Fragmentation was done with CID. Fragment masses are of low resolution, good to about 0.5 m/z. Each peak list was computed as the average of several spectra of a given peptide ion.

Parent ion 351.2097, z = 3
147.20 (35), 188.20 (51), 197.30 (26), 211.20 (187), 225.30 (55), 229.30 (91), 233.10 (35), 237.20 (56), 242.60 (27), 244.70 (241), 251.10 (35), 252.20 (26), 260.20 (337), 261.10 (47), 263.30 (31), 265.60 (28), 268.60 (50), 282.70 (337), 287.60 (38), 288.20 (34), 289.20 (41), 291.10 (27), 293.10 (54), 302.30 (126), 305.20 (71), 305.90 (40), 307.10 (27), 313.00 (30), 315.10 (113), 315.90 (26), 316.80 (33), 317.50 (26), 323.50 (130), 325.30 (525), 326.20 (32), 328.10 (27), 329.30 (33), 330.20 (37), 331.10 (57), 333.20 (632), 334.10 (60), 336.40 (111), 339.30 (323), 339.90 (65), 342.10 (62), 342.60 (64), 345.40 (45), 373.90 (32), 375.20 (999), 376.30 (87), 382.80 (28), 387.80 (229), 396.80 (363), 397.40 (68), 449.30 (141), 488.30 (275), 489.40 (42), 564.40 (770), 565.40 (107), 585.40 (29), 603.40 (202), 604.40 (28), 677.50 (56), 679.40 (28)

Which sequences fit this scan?
VHVLDIDLK [99%]

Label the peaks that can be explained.
y1	147.20
y2	260.20
y3	375.20
y4	488.30
y4(2+)	244.70
y5	603.40
y5(2+)	302.30
b2	237.20
b4	449.30
b5	564.40
b5(2+)	282.70
b6	677.50
b6(2+)	339.30
b7(2+)	396.80
b7-H2O(2+)	387.80
y3 iso1	376.30
y4 iso1	489.40
b5 iso1	565.40
y5 iso1	604.40

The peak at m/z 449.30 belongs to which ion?
Peak at m/z 449.30, assigned b4: the first 4 residues (VHVL), charge 1+.

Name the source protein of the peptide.
Probable tRNA-splicing endonuclease subunit sen15 (sen15, Q7LKV3), residues 42 to 50.